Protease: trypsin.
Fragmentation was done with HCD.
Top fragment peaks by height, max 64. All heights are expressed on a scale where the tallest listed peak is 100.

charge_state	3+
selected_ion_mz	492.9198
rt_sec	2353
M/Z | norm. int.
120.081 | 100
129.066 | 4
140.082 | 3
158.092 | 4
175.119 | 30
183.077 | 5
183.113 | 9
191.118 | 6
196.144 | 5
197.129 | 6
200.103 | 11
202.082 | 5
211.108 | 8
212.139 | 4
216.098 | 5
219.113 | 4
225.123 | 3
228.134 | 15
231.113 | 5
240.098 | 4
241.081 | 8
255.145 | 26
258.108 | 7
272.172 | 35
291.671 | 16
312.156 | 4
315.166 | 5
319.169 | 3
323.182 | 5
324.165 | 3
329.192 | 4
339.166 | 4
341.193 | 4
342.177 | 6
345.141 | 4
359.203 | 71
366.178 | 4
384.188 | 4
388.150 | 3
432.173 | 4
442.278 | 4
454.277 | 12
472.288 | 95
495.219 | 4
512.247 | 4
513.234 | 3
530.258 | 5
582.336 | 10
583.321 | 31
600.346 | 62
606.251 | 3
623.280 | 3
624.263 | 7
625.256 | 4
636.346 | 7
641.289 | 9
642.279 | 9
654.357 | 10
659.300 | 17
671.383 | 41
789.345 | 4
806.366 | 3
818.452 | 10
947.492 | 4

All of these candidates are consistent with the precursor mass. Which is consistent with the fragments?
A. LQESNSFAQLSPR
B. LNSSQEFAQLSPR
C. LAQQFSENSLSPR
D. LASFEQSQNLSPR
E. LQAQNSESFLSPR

Candidate B.

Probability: 0.99
Peak identities:
| m/z | ion |
|---|---|
| 175.119 | y1 |
| 272.172 | y2 |
| 359.203 | y3 |
| 472.288 | y4 |
| 600.346 | y5 |
| 671.383 | y6 |
| 818.452 | y7 |
| 947.492 | y8 |
| 228.134 | b2 |
| 315.166 | b3 |
| 530.258 | b5 |
| 659.300 | b6 |
| 806.366 | b7 |
| 158.092 | y1-NH3 |
| 255.145 | y2-NH3 |
| 341.193 | y3-H2O |
| 342.177 | y3-NH3 |
| 454.277 | y4-H2O |
| 582.336 | y5-H2O |
| 583.321 | y5-NH3 |
| 291.671 | y5-H2O 2+ |
| 654.357 | y6-NH3 |
| 211.108 | b2-NH3 |
| 384.188 | b4-H2O |
| 512.247 | b5-H2O |
| 513.234 | b5-NH3 |
| 641.289 | b6-H2O |
| 642.279 | b6-NH3 |
| 789.345 | b7-NH3 |
| 191.118 | int(FA-CO) |
| 200.103 | int(AQ) |
| 202.082 | int(NS) |
| 216.098 | int(SQ) |
| 219.113 | int(FA) |
| 240.098 | int(QE-H2O) |
| 258.108 | int(QE) |
| 345.141 | int(SQE) |
| 432.173 | int(SSQE) |
| 120.081 | immonium F |